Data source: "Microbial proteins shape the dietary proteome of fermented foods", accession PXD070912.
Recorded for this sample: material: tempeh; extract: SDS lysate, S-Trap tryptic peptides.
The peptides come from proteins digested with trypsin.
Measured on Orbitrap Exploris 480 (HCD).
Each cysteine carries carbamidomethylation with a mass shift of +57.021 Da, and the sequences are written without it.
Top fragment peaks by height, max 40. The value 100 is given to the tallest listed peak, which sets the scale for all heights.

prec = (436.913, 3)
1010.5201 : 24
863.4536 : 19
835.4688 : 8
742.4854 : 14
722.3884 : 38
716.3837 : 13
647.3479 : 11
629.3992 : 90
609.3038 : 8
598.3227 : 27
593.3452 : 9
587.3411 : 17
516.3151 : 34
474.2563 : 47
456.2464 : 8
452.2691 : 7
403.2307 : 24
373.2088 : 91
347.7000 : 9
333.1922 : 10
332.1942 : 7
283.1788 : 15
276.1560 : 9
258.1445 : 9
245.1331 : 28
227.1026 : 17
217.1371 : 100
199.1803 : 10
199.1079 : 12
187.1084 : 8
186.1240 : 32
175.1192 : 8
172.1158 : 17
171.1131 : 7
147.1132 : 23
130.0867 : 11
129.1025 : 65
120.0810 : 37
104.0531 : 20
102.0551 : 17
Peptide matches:
#1 LGKFFEITPEK - 0.99
Modified residues: none; Chemical formula: C63H97N13O17; Calculated monoisotopic mass: 1307.7125 Da; Explained intensity: 58%; Backbone bonds with an ion: 10 of 10; Observed mass: 1307.717 Da; Stretches of unproven order: none
Explained peaks: 102.0551 = immonium E, 120.0810 = immonium F, 129.1025 = y1-18, 130.0867 = y1-17, 147.1132 = y1, 171.1131 = b2, 186.1240 = int GK, 187.1084 = y3^2, 199.1079 = int TP, 227.1026 = int PE, 258.1445 = y2-18, 276.1560 = y2, 333.1922 = int GKF, 373.2088 = y3, 456.2464 = y4-18, 474.2563 = y4, 587.3411 = y5, 593.3452 = b5, 598.3227 = y10^2, 716.3837 = y6, 722.3884 = b6, 835.4688 = b7, 863.4536 = y7, 1010.5201 = y8